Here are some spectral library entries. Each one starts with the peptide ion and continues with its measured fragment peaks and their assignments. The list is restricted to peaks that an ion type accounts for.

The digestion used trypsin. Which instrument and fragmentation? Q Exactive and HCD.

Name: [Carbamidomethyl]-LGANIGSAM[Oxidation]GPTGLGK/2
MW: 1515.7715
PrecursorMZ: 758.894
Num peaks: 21
129.102 16 y1-H2O
143.118 87 a1
147.113 10 y1
200.139 25 a2
204.134 24 y2
228.134 68 b2
299.171 32 b3
374.240 10 y4
385.216 10 a4
413.214 71 b4
498.305 12 a5
526.299 36 b5
629.361 22 y7
776.398 17 y8
847.435 15 y9
888.421 12 b9
927.490 30 y11-CH4SO
934.465 19 y10
991.488 100 y11
1218.612 18 y13
1346.678 15 y15
Est. probability: 0.90